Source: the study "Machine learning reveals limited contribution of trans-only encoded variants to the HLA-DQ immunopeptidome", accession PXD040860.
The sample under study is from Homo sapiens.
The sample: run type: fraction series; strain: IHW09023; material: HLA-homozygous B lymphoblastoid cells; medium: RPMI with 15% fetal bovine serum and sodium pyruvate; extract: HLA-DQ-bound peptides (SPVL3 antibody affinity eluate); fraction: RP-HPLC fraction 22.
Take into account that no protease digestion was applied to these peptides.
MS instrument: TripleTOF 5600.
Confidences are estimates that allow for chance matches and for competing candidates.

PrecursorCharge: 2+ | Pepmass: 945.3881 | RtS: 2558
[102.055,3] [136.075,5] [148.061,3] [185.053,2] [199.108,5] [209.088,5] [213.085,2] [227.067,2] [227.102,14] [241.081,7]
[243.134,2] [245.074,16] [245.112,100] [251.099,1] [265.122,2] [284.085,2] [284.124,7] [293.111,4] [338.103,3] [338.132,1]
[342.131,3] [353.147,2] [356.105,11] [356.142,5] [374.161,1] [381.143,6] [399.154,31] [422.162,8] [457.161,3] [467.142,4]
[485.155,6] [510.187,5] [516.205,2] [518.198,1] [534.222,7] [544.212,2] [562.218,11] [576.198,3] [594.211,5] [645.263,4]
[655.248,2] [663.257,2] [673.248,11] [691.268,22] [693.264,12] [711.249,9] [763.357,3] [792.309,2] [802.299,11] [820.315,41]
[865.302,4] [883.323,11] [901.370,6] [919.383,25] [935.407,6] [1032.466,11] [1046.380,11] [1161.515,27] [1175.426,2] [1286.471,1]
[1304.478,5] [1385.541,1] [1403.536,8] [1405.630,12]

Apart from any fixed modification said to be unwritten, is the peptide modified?
Yes, list cyclisation to pyroglutamate on the N-terminus.

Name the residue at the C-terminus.
Glutamate, E.

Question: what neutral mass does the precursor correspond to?
M = (m/z − 1.00728) × 2 = 1888.762 Da.

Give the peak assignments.
m/z 102.055: imm(E)
m/z 136.075: imm(Y)
m/z 148.061: y1+
m/z 213.085: a2+
m/z 227.102: y2-H2O+
m/z 241.081: b2+
m/z 243.134: int(LE)
m/z 245.112: y2+
m/z 284.124: int(PEG)
m/z 338.103: b3-H2O+
m/z 342.131: int(DEP)
m/z 356.105: b3+
m/z 356.142: y3-H2O+
m/z 374.161: y3+
m/z 399.154: int(PEGD)
m/z 422.162: int(YEE)
m/z 457.161: a4+
m/z 467.142: b4-H2O+
m/z 485.155: b4+
m/z 562.218: int(PEGDY)
m/z 691.268: int(PEGDYE)
m/z 693.264: b6-H2O+
m/z 711.249: b6+
m/z 865.302: b8-H2O+
m/z 883.323: b8+
m/z 1046.380: b9+
m/z 1161.515: y10-H2O+
m/z 1175.426: b10+
m/z 1286.471: b11-H2O+
m/z 1304.478: b11+
m/z 1385.541: b12-H2O+
m/z 1403.536: b12+
m/z 1405.630: y12+

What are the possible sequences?
[Gln->pyro-Glu]-QEDEPEGDYEEVLEPE
Est. probability: 99%